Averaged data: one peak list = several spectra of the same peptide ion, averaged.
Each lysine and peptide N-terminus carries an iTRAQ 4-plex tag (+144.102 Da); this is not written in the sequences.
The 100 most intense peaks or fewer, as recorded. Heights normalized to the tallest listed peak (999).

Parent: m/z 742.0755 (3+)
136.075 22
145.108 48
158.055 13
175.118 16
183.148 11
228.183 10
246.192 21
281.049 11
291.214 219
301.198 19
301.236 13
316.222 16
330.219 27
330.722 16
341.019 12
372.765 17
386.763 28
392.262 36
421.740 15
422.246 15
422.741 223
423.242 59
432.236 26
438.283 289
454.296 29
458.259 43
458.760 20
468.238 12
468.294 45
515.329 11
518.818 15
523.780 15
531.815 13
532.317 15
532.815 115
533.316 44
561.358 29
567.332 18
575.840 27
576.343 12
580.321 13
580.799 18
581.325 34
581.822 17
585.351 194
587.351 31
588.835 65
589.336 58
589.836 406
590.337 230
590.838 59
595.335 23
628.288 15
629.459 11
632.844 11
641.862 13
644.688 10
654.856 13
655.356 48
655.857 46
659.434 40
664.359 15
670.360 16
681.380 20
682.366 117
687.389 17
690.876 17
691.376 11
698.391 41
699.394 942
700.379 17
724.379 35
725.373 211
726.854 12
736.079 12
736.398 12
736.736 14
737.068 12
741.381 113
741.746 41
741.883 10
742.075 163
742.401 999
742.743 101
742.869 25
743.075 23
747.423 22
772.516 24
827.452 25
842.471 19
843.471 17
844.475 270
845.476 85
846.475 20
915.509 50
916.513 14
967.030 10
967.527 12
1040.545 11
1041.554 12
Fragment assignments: y1 +R 175.118 | y3 +NK 561.358 | y5 +GE 747.423 | y6 +P 844.475 | y6^2 422.741 | y7 +A 915.509 | y7^2 458.259 | y8^2 +M 523.780 | y9^2 +N 580.799 | y11^2 +YE 726.854 | b3 +LKE 659.434 | b3^2 330.219 | b4 +I 772.516 | b4^2 386.763 | b5^2 +Y 468.294 | b6^2 +E 532.815 | b7^2 +N 589.836 | b8^2 +M 655.356 | b9^2 +A 690.876 | y6-NH3 827.452 | b7-NH3^2 581.325 | b9-NH3^2 682.366 | prec-NH3^3 736.398 | prec^3 742.075 | int(KEI) 515.329 | int(PGENK) 670.360 | immonium Y 136.075 | intact tag 145.108 | b3^2 13C 330.722 | y6^2 13C 423.242 | y7^2 13C 458.760 | b6^2 13C 533.316 | b7-NH3^2 13C 581.822 | b7^2 13C 590.337 | b7^2 13C2 590.838 | b8^2 13C 655.857 | b9^2 13C 691.376 | prec-NH3^3 13C 736.736 | prec-NH3^3 13C2 737.068 | y6 13C 845.476 | y6 13C2 846.475 | y7 13C 916.513
Sequence: LKEIYENMAPGENKR
Est. probability: 99%
Chemical formula: C89[13C]9H162N25[15N]3O28S
Monoisotopic mass: 2223.2047 Da
Explained intensity: 39%
Residues the ladder does not order: L1-E3, G11-E12, N13-K14

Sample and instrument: The origin of the sample is Plasmodium falciparum. Method used for fragmentation: HCD.